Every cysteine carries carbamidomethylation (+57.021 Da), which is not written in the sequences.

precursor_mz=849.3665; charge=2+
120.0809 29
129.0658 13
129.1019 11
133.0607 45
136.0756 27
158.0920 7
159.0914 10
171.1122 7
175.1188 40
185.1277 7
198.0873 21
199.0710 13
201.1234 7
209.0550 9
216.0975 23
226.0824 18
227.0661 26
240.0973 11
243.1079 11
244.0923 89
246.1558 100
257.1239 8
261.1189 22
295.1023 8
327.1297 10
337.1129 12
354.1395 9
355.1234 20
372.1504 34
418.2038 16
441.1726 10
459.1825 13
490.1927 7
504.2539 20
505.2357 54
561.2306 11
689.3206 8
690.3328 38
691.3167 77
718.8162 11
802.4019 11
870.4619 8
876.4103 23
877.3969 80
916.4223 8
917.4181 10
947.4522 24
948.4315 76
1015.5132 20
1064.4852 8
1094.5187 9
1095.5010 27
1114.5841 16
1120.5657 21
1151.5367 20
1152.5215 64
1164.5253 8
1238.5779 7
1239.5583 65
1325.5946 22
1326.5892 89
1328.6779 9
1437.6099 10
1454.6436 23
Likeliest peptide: DQESSGFAWWSGNAR
Estimated probability: 0.99
Theoretical neutral mass: 1696.7230 Da | Error: -2.7 ppm | Backbone bonds with an ion: 11 of 14 | Protein: Photosystem II CP43 reaction center protein (psbC, K9VD37) | Position in protein: 13-27 | Measured neutral mass: 1696.718 Da | Order not shown by the fragments: D1-Q2, S11-N13
Interpreted peaks: 120.0809 -> F immonium, 158.0920 -> y1-NH3, 159.0914 -> W immonium, 175.1188 -> y1, 216.0975 -> a2, 226.0824 -> b2-H2O, 227.0661 -> b2-NH3, 243.1079 -> int(GNA), 244.0923 -> b2, 246.1558 -> y2, 355.1234 -> b3-H2O, 504.2539 -> y5, 690.3328 -> y6, 718.8162 -> y13-H2O^2, 876.4103 -> y7, 947.4522 -> y8, 1094.5187 -> y9, 1151.5367 -> y10, 1238.5779 -> y11, 1325.5946 -> y12, 1437.6099 -> y13-NH3, 1454.6436 -> y13

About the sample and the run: Taxon: Phormidium sp. OSCR. Conditions of this sample: material: cell pellet; treatment: 13C-bicarbonate (2% 13C); setting: stirred photobioreactor, 16:8 h light:dark. Digest: trypsin. The instrument was Q Exactive, and the fragmentation method was HCD.